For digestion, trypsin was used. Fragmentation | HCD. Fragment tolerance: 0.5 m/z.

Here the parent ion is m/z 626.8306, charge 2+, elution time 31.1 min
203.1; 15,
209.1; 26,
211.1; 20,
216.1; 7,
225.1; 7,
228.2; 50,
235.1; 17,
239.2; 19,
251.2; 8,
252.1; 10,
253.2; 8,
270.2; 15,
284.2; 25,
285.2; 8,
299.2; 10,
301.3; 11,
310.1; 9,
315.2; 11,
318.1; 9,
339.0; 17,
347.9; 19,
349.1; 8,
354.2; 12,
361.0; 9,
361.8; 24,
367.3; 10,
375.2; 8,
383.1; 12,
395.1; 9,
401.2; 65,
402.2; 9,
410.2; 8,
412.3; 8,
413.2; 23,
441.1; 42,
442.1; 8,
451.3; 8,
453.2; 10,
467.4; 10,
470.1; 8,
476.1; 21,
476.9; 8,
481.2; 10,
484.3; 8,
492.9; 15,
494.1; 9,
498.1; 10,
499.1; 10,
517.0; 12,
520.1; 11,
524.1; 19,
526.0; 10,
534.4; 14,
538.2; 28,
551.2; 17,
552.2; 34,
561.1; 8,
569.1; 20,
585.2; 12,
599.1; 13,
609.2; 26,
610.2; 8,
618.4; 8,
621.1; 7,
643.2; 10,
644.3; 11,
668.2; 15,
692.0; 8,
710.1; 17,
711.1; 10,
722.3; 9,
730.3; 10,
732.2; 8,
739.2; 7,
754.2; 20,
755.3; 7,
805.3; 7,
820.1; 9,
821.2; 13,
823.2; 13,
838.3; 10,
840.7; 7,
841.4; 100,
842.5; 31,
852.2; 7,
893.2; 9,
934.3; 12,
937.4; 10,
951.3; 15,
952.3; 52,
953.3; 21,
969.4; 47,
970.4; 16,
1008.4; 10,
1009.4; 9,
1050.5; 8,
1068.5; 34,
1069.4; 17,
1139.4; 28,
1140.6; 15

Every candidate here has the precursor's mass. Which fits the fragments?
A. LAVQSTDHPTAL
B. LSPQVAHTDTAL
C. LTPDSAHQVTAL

A, that is, LAVQSTDHPTAL.

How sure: 0.99
Peak annotations: y8 (841.4), y4 (401.2), y9 (969.4), y10 (1068.5), y8 iso1 (842.5), y11 (1139.4), y5 (538.2), b3 (284.2), y7 (754.2), y10 iso1 (1069.4), y9 iso1 (970.4), y2 (203.1), y11 iso1 (1140.6), b5-H2O (481.2), b4-NH3 (395.1), y4 iso1 (402.2), b4 (412.3), y7 iso1 (755.3)